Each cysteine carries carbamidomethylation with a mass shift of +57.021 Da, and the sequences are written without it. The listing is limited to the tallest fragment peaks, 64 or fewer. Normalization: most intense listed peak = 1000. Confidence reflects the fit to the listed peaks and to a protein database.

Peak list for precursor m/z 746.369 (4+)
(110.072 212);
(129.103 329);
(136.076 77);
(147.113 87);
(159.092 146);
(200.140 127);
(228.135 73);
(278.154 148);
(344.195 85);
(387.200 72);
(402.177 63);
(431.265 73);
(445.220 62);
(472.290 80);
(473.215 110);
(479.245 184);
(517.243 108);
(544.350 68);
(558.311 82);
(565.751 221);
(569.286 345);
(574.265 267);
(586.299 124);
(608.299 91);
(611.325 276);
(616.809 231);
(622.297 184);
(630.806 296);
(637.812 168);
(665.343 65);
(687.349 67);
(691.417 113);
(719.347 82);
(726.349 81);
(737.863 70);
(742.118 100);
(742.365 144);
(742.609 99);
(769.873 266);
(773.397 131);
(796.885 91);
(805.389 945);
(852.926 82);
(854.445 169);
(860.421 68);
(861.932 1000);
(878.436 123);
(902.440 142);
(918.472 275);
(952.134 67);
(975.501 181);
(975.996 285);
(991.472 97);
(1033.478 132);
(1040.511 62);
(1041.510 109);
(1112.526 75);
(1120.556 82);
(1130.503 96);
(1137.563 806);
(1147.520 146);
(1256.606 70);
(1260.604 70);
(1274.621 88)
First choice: KSQKWDEMNILATYHPADKDYGLMK
Certainty: almost certain, 99%
Elemental formula: C133H204N34O40S2
Calculated monoisotopic mass: 2981.4415 Da
Protein match: Protein phosphatase inhibitor 2 (PPP1R2, P41236)
Position in protein: 43-67
Observed mass: 2981.447 Da
Order not fixed by the main ion series: K1-Q3, W5-D6, A17-D18, Y21-L23
Peak annotations:
(110.072 212) "immonium H";
(129.103 329) "y1-H2O";
(136.076 77) "immonium Y";
(147.113 87) "y1";
(159.092 146) "immonium W";
(200.140 127) "unassigned";
(228.135 73) "b4-NH3^2+";
(278.154 148) "y2";
(344.195 85) "b3";
(387.200 72) "b6^2+";
(402.177 63) "TYH internal";
(431.265 73) "unassigned";
(445.220 62) "unassigned";
(472.290 80) "b4";
(473.215 110) "ATYH internal";
(479.245 184) "unassigned";
(517.243 108) "b8^2+";
(544.350 68) "unassigned";
(558.311 82) "unassigned";
(565.751 221) "b9-NH3^2+";
(569.286 345) "y10^2+";
(574.265 267) "b9^2+";
(586.299 124) "unassigned";
(608.299 91) "unassigned";
(611.325 276) "y5";
(616.809 231) "unassigned";
(622.297 184) "b10-NH3^2+";
(630.806 296) "b10^2+";
(637.812 168) "y11^2+";
(665.343 65) "unassigned";
(687.349 67) "b11^2+";
(691.417 113) "unassigned";
(719.347 82) "y12^2+";
(726.349 81) "y6";
(737.863 70) "unassigned";
(742.118 100) "parent-NH3^4+";
(742.365 144) "parent-NH3^4+ isotope";
(742.609 99) "unassigned";
(769.873 266) "y13^2+";
(773.397 131) "b6";
(796.885 91) "unassigned";
(805.389 945) "y14^2+";
(852.926 82) "y15-H2O^2+";
(854.445 169) "y7";
(860.421 68) "unassigned";
(861.932 1000) "y15^2+";
(878.436 123) "unassigned";
(902.440 142) "b7";
(918.472 275) "y16^2+";
(952.134 67) "unassigned";
(975.501 181) "y17^2+";
(975.996 285) "y17^2+ isotope";
(991.472 97) "unassigned";
(1033.478 132) "b8";
(1040.511 62) "y9";
(1041.510 109) "unassigned";
(1112.526 75) "unassigned";
(1120.556 82) "unassigned";
(1130.503 96) "b9-NH3";
(1137.563 806) "y10";
(1147.520 146) "b9";
(1256.606 70) "y11-H2O";
(1260.604 70) "b10";
(1274.621 88) "y11"

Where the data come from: Sample origin: Homo sapiens. The digestion used trypsin. These are HCD spectra.